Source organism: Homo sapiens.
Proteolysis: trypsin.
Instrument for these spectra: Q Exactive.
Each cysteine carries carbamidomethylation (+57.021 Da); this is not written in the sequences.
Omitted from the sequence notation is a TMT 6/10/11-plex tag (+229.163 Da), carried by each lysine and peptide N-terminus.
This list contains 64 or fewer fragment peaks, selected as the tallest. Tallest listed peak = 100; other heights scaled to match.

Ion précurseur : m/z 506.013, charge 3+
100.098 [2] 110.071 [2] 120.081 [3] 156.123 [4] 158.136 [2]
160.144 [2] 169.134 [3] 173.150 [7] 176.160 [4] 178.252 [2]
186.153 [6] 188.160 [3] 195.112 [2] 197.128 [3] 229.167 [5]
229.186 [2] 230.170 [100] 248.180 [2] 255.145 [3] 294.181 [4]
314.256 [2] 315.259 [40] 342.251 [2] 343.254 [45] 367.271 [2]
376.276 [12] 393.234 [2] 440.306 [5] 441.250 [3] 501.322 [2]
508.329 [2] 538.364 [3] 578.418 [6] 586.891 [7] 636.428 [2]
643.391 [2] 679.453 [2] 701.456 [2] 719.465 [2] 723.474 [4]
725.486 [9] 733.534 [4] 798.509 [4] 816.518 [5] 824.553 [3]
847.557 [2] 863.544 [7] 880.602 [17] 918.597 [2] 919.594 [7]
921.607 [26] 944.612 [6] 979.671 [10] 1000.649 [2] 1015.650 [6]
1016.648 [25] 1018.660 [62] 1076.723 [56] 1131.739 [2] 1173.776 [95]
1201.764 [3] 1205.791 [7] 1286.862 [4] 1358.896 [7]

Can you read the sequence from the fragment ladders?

The 3+ precursor ion, m/z 506.013, has neutral mass 1515.017 Da.

y series (read from the C-terminus; start 19.018, water plus a proton):
y1 376.276: +357.258 = K(+229.16)
y2 733.534: +357.258 = K(+229.16)
y3 880.602: +147.068 = F
y4 979.671: +99.069 = V
y5 1076.723: +97.052 = P
y6 1173.776: +97.053 = P
From the last y ion to the whole peptide (MH+): 342.25 = L/I with the terminal +229.16

Take a proton (1.007) as the start and read the b series from the N-terminus:
b1 343.254: +342.247 = L/I with the terminal +229.16
b2 440.306: +97.052 = P
b4 636.428: +196.122 = a gap that may be P + V (this step gives no order)
MH+ - H2O - last b ion: 861.59 = residues not identified by this step

matched_peptide = LPPVFKK; calculated_mass = 1515.016 Da. The steps do not tell L from I, so the letters chosen there are not shown by the ladders.

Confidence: 99%
Fragment matches: 376.28 = y1; 733.53 = y2; 367.27 = y2 2+; 880.60 = y3; 979.67 = y4; 1076.72 = y5; 1173.78 = y6; 343.25 = b1; 440.31 = b2; 636.43 = b4; 315.26 = a1; 169.13 = internal PV-CO; 195.11 = internal PP; 197.13 = internal PV; 294.18 = internal PPV; 441.25 = internal PPVF; 701.46 = internal PVFK; 798.51 = internal PPVFK; 120.08 = imm F; 230.17 = intact tag